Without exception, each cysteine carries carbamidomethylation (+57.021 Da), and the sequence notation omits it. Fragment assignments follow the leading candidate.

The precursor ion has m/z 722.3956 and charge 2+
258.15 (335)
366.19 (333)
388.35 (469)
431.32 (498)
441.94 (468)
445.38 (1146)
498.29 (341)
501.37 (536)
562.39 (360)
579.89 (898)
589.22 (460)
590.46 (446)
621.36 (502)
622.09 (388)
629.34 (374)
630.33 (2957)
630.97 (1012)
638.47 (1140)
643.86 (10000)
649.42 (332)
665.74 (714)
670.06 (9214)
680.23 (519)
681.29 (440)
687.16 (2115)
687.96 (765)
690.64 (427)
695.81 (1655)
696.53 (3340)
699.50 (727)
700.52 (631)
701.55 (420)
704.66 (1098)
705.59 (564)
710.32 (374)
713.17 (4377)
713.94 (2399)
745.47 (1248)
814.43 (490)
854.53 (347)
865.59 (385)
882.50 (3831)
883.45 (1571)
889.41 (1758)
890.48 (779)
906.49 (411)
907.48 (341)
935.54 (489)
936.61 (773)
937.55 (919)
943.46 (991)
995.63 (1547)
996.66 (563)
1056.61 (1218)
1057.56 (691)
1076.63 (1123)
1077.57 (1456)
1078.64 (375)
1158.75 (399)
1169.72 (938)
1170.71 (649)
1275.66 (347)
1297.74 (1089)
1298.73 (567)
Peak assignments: y3 = 388.35, b4-H2O = 431.32, y7++ = 441.94, y8++ = 498.29, y4 = 501.37, b5 = 562.39, y9++ = 579.89, y5 or y10++ = 630.33, b6 = 699.50, precursor-H2O++ = 713.17, y6 = 745.47, b7 = 814.43, y7-NH3 = 865.59, y7 = 882.50, y7 iso1 = 883.45, b8 = 943.46, y8 = 995.63, y8 iso1 = 996.66, b9 = 1056.61, b9 iso1 = 1057.56, y9 = 1158.75, b10 = 1169.72, b10 iso1 = 1170.71, b11 = 1297.74, b11 iso1 = 1298.73
Match: LATYLHDEILQK
Certainty: 0.99
Modified residues: none
Elemental formula: C66H106N16O20
Error: -0.2 ppm
Explained intensity: 36%
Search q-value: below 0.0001
Measured neutral mass: 1442.777 Da
Order not fixed by the main ion series: L1-T3

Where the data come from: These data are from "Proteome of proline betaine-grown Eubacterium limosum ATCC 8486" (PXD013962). The sample derives from Eubacterium limosum. The sample: strain: ATCC 8486; material: cells; medium: defined medium with 50 mM proline betaine; treatment: growth substrate proline betaine. Enzymatic digestion was performed using trypsin. The spectra were recorded on Orbitrap Fusion. Fragments were measured at unit resolution, so match them within 0.5 m/z.